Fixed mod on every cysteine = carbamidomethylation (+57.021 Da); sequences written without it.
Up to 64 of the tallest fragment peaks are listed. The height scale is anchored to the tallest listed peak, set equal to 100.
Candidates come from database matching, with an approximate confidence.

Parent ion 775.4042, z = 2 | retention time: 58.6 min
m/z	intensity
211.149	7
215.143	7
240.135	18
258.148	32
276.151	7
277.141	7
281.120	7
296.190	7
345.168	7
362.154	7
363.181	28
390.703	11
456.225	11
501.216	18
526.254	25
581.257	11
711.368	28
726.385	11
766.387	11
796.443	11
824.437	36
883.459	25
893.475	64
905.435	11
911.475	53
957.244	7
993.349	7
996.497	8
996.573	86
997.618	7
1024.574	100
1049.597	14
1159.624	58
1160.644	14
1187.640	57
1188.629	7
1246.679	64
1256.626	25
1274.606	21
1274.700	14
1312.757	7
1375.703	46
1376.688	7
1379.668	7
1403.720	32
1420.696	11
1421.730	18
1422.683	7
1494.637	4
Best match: (+42.01)-ACARPLISIYSEK
ID confidence: almost certain, 99%
Elemental formula: C68H112N18O21S
Calculated monoisotopic mass: 1548.7970 Da
Share of listed intensity explained: 59%
Cleavages seen: 8 of 12
Precursor neutral mass: 1548.794 Da
Order not shown by the fragments: A1-R4, P5-L6
Fragment ions:
258.148: y2-H2O
276.151: y2
363.181: y3
501.216: b4
526.254: y4
581.257: b5-NH3
711.368: b6
726.385: y6
766.387: p-H2O^2
824.437: b7
893.475: b8-H2O
911.475: b8
996.573: a9
1024.574: b9
1049.597: y9
1187.640: b10
1256.626: b11-H2O
1403.720: b12

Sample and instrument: Sample organism: Oncorhynchus mykiss. Conditions of this sample: material: posterior intestinal mucosa; treatment: Yersinia ruckeri biotype 1 (CSF007-82) bath exposure; time: 3 days post exposure; extract: FASP tryptic digest. Enzyme used for proteolysis: trypsin. What were the spectra measured on? TripleTOF 5600.